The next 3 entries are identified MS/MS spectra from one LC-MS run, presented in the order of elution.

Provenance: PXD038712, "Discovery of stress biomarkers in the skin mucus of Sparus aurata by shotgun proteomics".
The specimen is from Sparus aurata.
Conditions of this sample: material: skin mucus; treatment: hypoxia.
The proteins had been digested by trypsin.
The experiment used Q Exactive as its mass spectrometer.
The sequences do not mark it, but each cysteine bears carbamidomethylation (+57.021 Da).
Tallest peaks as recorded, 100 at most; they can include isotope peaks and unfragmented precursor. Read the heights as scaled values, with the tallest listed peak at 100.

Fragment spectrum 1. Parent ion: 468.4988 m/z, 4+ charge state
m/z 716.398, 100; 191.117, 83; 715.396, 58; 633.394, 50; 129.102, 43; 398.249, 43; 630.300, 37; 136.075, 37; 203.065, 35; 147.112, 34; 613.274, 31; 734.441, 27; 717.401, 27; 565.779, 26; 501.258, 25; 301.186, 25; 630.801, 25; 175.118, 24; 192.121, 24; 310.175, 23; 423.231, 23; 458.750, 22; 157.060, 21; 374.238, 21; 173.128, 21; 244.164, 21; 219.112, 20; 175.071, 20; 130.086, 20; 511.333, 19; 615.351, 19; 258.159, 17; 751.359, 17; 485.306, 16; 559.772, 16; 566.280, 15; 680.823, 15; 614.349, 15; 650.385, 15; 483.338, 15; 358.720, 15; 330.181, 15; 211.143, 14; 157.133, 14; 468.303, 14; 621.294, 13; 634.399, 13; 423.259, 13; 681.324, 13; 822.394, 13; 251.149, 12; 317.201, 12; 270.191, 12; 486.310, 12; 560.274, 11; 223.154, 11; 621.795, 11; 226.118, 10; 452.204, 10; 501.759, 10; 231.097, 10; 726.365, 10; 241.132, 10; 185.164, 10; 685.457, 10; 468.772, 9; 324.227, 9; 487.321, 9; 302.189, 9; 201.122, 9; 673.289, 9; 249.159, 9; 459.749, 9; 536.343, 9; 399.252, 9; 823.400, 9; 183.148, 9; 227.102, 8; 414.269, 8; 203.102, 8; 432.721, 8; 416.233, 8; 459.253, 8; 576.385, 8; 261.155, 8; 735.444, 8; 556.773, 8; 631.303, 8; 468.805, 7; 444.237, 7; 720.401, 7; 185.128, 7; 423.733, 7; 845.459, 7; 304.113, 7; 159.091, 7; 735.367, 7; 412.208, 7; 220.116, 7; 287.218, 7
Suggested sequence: RLQLTEENLDRAQER, 0.99
Share of listed intensity explained: 25%
Annotation:
y1: 175.118
b3-NH3^2: 191.117
b2: 270.191
y5^2: 330.181
b3: 398.249
b3 M+1: 399.252
y7^2: 444.237
a4: 483.338
y8^2: 501.258
y8^2 M+1: 501.759
b4: 511.333
y9-H2O^2: 556.773
y9^2: 565.779
y9^2 M+1: 566.280
y10-H2O^2: 621.294
y10-H2O^2 M+1: 621.795
y10^2: 630.300
y10^2 M+1: 630.801
y10^2 M+2: 631.303
y11^2: 680.823
y11^2 M+1: 681.324
Probable co-eluting peptide: AFTEALGPK (2+), giving y1 147.112, b2 219.112, y2 244.164, y3 301.186, y4 414.269, y5 485.306, y6 614.349, y7 715.396

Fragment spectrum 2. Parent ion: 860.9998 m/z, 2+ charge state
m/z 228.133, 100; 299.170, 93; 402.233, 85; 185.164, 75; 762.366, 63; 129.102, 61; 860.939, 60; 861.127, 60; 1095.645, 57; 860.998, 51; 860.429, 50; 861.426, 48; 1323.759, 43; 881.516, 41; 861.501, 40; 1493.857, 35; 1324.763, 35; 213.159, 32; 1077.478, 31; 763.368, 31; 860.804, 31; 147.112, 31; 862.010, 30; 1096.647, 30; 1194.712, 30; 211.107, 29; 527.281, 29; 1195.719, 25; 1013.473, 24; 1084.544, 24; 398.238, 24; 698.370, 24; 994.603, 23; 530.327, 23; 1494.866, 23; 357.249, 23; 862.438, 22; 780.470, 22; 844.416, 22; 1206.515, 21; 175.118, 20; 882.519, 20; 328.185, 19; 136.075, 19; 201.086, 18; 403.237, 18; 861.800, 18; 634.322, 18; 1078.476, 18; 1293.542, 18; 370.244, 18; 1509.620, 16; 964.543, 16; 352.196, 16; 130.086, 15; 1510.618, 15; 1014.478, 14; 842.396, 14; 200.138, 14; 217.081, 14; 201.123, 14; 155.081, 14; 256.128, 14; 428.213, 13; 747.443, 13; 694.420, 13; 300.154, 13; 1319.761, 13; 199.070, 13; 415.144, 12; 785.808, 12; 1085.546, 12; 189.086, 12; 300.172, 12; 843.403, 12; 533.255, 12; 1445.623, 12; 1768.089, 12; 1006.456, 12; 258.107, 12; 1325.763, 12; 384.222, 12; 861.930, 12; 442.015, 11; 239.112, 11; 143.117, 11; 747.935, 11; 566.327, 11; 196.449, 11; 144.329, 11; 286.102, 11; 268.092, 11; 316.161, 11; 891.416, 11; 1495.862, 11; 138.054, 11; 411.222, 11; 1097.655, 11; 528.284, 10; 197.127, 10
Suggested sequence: VQAVEVTITHLKPGTK, 0.99
Share of listed intensity explained: 51%
Annotation:
y1-H2O: 129.102
y1-NH3: 130.086
y1: 147.112
internal PG: 155.081
a2: 200.138
internal VT: 201.123
b2-NH3: 211.107
b2: 228.133
internal TH: 239.112
internal PGT: 256.128
b3: 299.170
internal AVE: 300.154
b3 M+1: 300.172
internal ITH: 352.196
a4: 370.244
y4-H2O: 384.222
b4: 398.238
y4: 402.233
y4 M+1: 403.237
internal QAVE: 428.213
b5: 527.281
b5 M+1: 528.284
y5: 530.327
y7: 780.470
prec^2: 860.998
prec^2 M+1: 861.501
prec^2 M+2: 862.010
y8: 881.516
y8 M+1: 882.519
y9: 994.603
y10: 1095.645
y10 M+1: 1096.647
y10 M+2: 1097.655
y11: 1194.712
y11 M+1: 1195.719
b12: 1319.761
y12: 1323.759
y12 M+1: 1324.763
y12 M+2: 1325.763
y14: 1493.857
y14 M+1: 1494.866
y14 M+2: 1495.862
Probable co-eluting peptide: IVDTSEGEEPEEM[Oxidation]LK (2+), giving b2 213.159, b3 328.185, y6 762.366, y9 1077.478, y10 1206.515, y11 1293.542, y13 1509.620

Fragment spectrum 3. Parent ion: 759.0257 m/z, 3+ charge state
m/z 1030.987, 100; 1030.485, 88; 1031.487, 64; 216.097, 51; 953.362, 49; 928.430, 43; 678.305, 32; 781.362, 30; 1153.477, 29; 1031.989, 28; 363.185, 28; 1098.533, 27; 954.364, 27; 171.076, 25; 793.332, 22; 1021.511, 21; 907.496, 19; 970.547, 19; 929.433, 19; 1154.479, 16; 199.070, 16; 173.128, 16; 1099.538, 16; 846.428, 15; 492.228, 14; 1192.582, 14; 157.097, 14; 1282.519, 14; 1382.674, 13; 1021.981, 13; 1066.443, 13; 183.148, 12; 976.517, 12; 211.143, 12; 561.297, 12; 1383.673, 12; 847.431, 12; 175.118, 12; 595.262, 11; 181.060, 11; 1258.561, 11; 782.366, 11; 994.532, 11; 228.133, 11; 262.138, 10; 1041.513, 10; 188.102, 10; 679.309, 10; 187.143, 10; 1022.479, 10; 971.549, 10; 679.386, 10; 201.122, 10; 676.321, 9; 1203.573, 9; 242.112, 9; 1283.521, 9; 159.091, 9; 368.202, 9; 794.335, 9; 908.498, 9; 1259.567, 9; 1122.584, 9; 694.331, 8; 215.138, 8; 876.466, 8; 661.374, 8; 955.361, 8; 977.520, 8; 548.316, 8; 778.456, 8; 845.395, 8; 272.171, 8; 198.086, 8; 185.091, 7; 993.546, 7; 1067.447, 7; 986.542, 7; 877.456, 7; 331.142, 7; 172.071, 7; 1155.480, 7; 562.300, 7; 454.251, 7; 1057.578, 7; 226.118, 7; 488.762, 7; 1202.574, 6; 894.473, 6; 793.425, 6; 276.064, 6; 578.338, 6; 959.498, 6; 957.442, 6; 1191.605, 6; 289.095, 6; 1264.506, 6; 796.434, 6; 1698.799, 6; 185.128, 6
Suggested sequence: TNPNRPITVESLCDWETDK, 0.99
Share of listed intensity explained: 61%
Annotation:
immonium W: 159.091
internal TV-CO: 173.128
internal PI-CO: 183.148
internal IT-CO: 187.143
a2: 188.102
b2-H2O: 198.086
b2-NH3: 199.070
internal TV: 201.122
internal PI: 211.143
internal IT: 215.138
b2: 216.097
y2: 262.138
internal CD: 276.064
y5-NH3^2: 331.142
y3: 363.185
internal PNR: 368.202
b9-NH3^2: 488.762
y4: 492.228
internal PNRPI: 578.338
y5: 678.305
y5 M+1: 679.309
internal PNRPIT: 679.386
y6: 793.332
b7: 793.425
y6 M+1: 794.335
b8-H2O: 876.466
b8: 894.473
y7: 953.362
y7 M+1: 954.364
y7 M+2: 955.361
b9-NH3: 976.517
b9-NH3 M+1: 977.520
b9: 993.546
y17-NH3^2: 1021.981
y17-NH3^2 M+1: 1022.479
y17^2: 1030.485
y17^2 M+1: 1030.987
y17^2 M+2: 1031.487
y17^2 M+3: 1031.989
y8: 1066.443
y8 M+1: 1067.447
b10: 1122.584
y9: 1153.477
y9 M+1: 1154.479
y9 M+2: 1155.480
b11-H2O: 1191.605
b11-NH3: 1192.582
y10-H2O: 1264.506
y10: 1282.519
y10 M+1: 1283.521